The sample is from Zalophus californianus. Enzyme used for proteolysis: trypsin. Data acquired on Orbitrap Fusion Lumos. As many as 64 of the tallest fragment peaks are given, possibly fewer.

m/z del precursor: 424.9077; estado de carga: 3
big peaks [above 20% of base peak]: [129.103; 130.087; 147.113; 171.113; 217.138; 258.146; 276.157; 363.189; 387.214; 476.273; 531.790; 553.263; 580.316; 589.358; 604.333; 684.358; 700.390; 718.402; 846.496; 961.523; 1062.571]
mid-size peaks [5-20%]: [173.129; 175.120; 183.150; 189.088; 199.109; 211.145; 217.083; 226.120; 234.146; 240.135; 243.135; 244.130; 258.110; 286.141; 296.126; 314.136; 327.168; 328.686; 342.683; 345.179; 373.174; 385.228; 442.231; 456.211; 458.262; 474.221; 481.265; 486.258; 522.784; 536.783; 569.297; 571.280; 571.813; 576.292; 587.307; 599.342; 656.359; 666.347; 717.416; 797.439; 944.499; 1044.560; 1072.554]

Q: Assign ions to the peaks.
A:
- y_1 +K, 147.113
- y_2 +E, 276.157
- y_3 +S, 363.189
- y_4 +I, 476.273
- y_5 +L, 589.358
- y_6 +E, 718.402
- y_7 +K, 846.496
- y_8 +D, 961.523
- y_8(2+), 481.265
- y_9 +T, 1062.571
- y_9(2+), 531.790
- y_10(2+) +P, 580.316
- y_10(3+), 387.214
- b_2 +IP, 211.145
- b_6, 684.358
- b_6(2+), 342.683
- b_7 +L, 797.439
- y_1-H2O, 129.103
- y_1-NH3, 130.087
- y_2-H2O, 258.146
- y_3-H2O, 345.179
- y_4-H2O, 458.262
- y_6-H2O, 700.390
- y_8-NH3, 944.499
- y_9-H2O, 1044.560
- y_9-H2O(2+), 522.784
- b_6-H2O, 666.347
- a_2, 183.150
- a_6, 656.359
- int. PT-CO, 171.113
- int. TD-CO, 189.088
- int. PT, 199.109
- int. TD, 217.083
- int. EL, 243.135
- int. DK, 244.130
- int. PTD-H2O, 296.126
- int. PTD, 314.136
- int. DKE, 373.174
- int. PTDK, 442.231
- int. TDKE, 474.221
- int. DKEL, 486.258

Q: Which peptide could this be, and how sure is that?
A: IPTDKELISEK
Conf.: 99%